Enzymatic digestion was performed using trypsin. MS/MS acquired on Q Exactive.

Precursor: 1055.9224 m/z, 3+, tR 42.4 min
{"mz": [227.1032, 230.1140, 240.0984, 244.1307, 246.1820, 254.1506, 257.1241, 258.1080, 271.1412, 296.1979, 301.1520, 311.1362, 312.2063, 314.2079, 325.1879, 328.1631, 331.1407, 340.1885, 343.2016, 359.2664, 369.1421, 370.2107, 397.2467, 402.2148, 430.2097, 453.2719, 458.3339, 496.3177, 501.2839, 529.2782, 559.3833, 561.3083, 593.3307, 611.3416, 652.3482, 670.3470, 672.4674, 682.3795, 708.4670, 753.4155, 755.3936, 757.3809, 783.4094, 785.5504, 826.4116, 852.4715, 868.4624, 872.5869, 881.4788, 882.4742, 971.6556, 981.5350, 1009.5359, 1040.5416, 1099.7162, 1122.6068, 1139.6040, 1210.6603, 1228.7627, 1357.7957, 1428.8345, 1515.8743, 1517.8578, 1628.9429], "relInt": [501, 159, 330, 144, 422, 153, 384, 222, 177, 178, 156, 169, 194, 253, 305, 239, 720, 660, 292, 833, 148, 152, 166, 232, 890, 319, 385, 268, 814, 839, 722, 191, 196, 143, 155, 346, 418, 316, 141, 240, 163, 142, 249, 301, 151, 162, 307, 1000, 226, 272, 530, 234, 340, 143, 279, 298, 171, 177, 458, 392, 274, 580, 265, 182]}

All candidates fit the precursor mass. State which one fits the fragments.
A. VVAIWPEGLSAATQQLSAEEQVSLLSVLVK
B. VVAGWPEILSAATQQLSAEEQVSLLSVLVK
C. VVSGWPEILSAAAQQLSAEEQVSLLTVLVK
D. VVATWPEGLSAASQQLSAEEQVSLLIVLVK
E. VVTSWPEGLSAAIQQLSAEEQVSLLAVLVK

It is C, VVSGWPEILSAAAQQLSAEEQVSLLTVLVK. Matched b and y ions by option: 4 for A, 4 for B, 20 for C, 5 for D and 4 for E.

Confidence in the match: 99%
Interpreted peaks:
- y2+, 246.1820
- y3+, 359.2664
- y4+, 458.3339
- y5+, 559.3833
- y6+, 672.4674
- y7+, 785.5504
- y8+, 872.5869
- y9+, 971.6556
- y10+, 1099.7162
- y11+, 1228.7627
- y12+, 1357.7957
- y13+, 1428.8345
- y14+, 1515.8743
- y15+, 1628.9429
- b4+, 343.2016
- b5+, 529.2782
- b8+, 868.4624
- b9+, 981.5350
- b11+, 1139.6040
- b12+, 1210.6603
- b4-H2O+, 325.1879
- a5+, 501.2839
- int(PE), 227.1032
- int(SAA), 230.1140
- int(EQ-H2O), 240.0984
- int(VSG), 244.1307
- int(QQ), 257.1241
- int(EQ), 258.1080
- int(AAQ), 271.1412
- int(ILS-H2O), 296.1979
- int(SAAA), 301.1520
- int(ILS), 314.2079
- int(AQQ), 328.1631
- int(SGW), 331.1407
- int(PEI), 340.1885
- int(QQL), 370.2107
- int(VSGW), 430.2097
- int(PEIL), 453.2719
- int(PEILSA), 611.3416